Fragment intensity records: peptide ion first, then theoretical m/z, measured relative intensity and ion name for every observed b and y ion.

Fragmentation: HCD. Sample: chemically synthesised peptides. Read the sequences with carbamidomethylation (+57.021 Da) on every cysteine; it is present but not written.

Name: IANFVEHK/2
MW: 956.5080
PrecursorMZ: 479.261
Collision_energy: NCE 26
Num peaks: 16
147.113 6 y1+
185.128 48 b2+
284.172 18 y2+
299.171 13 b3+
330.179 1 y5++
387.201 32 y6++
413.214 11 y3+
422.719 37 y7++
446.240 4 b4+
512.283 25 y4+
545.308 1 b5+
659.351 29 y5+
674.351 1 b6+
773.394 100 y6+
811.410 3 b7+
844.431 69 y7+

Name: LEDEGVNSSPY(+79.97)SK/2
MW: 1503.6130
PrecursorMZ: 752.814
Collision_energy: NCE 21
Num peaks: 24
147.113 5 y1+
234.145 10 y2+
243.134 40 b2+
358.161 22 b3+
477.174 5 y3+
487.203 25 b4+
544.225 8 b5+
574.227 100 y4+
631.750 33 y11++
643.293 43 b6+
661.259 43 y5+
696.272 13 y12++
748.291 39 y6+
757.336 22 b7+
844.368 18 b8+
862.334 90 y7+
931.400 30 b9+
961.403 12 y8+
1018.424 43 y9+
1028.453 1 b10+
1147.467 13 y10+
1262.494 38 y11+
1271.483 5 b11+
1358.515 3 b12+

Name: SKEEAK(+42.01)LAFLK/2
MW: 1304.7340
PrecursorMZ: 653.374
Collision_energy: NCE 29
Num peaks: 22
147.113 25 y1+
216.134 62 b2+
260.197 21 y2+
345.177 24 b3+
407.265 21 y3+
414.727 2 b7++
450.245 6 b8++
474.219 8 b4+
478.302 22 y4+
523.779 3 b9++
545.257 6 b5+
591.386 19 y5+
609.858 27 y10++
715.362 10 b6+
761.492 19 y6+
828.446 10 b7+
832.529 32 y7+
899.483 18 b8+
961.572 45 y8+
1046.552 19 b9+
1090.614 100 y9+
1159.636 11 b10+

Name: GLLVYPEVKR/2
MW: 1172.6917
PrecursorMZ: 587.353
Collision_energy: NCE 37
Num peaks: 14
171.113 31 b2+
175.119 24 y1+
284.197 65 b3+
303.214 3 y2+
314.692 23 y5++
383.265 6 b4+
396.224 11 y6++
402.282 13 y3+
502.300 1 y8++
531.325 7 y4+
628.378 100 y5+
791.441 82 y6+
890.509 43 y7+
1003.594 12 y8+

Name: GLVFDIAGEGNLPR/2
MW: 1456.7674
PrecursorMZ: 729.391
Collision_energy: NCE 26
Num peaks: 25
171.113 12 b2+
175.119 2 y1+
270.181 34 b3+
272.172 29 y2+
385.256 5 y3+
417.250 5 b4+
463.756 2 y9++
499.299 4 y4+
532.277 15 b5+
556.320 25 y5+
594.804 5 y11++
644.338 2 y12++
645.361 13 b6+
685.363 12 y6+
716.398 9 b7+
742.384 89 y7+
773.419 2 b8+
813.421 100 y8+
902.462 3 b9+
926.505 29 y9+
1041.532 39 y10+
1073.526 1 b11+
1186.610 5 b12+
1188.601 40 y11+
1287.669 3 y12+

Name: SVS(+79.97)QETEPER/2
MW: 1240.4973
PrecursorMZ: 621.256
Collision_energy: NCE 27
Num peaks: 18
175.119 11 y1+
187.108 33 b2+
304.162 2 y2+
354.106 9 b3+
380.677 2 y6++
401.214 100 y3+
444.707 2 y7++
482.165 2 b4+
528.206 7 y8++
530.257 33 y4+
577.740 2 y9++
611.207 8 b5+
631.305 90 y5+
712.255 2 b6+
760.347 62 y6+
841.298 2 b7+
888.406 21 y7+
1055.404 49 y8+

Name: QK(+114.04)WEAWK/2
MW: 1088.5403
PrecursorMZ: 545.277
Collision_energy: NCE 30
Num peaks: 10
147.113 88 y1+
333.192 55 y2+
371.204 10 b2+
404.229 55 y3+
533.272 39 y4+
557.283 4 b3+
719.351 100 y5+
757.363 6 b5+
943.442 7 b6+
961.489 13 y6+

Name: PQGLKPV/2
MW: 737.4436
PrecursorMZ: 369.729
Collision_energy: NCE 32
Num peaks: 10
118.086 1 y1+
215.139 100 y2+
226.119 35 b2+
283.140 37 b3+
311.190 11 b6++
343.234 14 y3+
396.224 17 b4+
513.340 9 y5+
524.319 13 b5+
641.398 7 y6+

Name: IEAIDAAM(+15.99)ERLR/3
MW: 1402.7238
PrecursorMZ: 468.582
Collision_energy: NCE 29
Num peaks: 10
175.119 3 y1+
243.134 30 b2+
314.171 8 b3+
396.213 1 y6++
431.732 18 y7++
444.304 2 y3+
489.245 19 y8++
545.787 17 y9++
581.306 100 y10++
645.827 48 y11++

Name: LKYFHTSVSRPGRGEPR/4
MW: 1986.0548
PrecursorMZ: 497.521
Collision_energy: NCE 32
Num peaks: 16
175.119 3 y1+
242.186 8 b2+
272.172 28 y2+
384.709 2 y7++
405.250 4 b3+
433.569 3 y12+++
458.236 1 y4+
479.255 22 y13+++
488.766 1 b8++
528.278 32 y14+++
572.637 2 b15+++
582.633 100 y15+++
599.326 5 y11++
625.331 13 y16+++
649.850 9 y12++
718.379 4 y13++

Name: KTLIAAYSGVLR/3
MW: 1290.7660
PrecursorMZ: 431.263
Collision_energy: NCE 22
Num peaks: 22
175.119 4 y1+
194.139 1 y3++
222.650 1 y4++
264.181 2 b5++
266.166 20 y5++
288.203 14 y2+
299.700 3 b6++
343.234 2 b3+
347.698 16 y6++
381.231 2 b7++
383.216 1 y7++
387.271 12 y3+
424.747 6 b8++
444.293 68 y4+
456.318 10 b4+
527.355 28 b5+
531.325 100 y5+
598.392 81 b6+
694.388 18 y6+
761.456 21 b7+
765.425 4 y7+
905.509 2 b9+

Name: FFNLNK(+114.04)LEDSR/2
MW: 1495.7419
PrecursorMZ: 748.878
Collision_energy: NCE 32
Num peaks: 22
175.119 7 y1+
262.151 87 y2+
295.144 38 b2+
377.178 22 y3+
409.187 49 b3+
431.225 2 y6++
488.246 6 y7++
506.221 37 y4+
522.271 8 b4+
544.788 12 y8++
601.810 11 y9++
619.305 67 y5+
636.314 6 b5+
675.344 11 y10++
861.442 48 y6+
878.452 6 b6+
975.485 100 y7+
991.536 2 b7+
1088.569 50 y8+
1202.612 62 y9+
1235.605 2 b9+
1349.681 4 y10+

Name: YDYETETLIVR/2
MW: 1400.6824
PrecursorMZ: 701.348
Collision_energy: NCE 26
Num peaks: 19
175.119 9 y1+
274.187 15 y2+
279.098 52 b2+
387.271 15 y3+
416.250 1 y7++
442.161 19 b3+
500.355 11 y4+
562.303 15 y9++
571.203 14 b4+
601.403 29 y5+
672.251 4 b5+
730.446 35 y6+
801.294 2 b6+
831.493 100 y7+
902.341 2 b7+
960.536 50 y8+
1015.425 2 b8+
1123.599 50 y9+
1238.626 18 y10+

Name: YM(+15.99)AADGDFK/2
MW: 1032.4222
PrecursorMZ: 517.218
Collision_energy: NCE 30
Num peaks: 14
147.113 19 y1+
294.181 50 y2+
311.106 33 b2+
382.143 10 b3+
409.208 2 y3+
435.687 9 y8++
453.180 2 b4+
466.230 15 y4+
568.207 2 b5+
581.257 13 y5+
652.294 23 y6+
723.331 100 y7+
740.256 3 b7+
870.366 16 y8+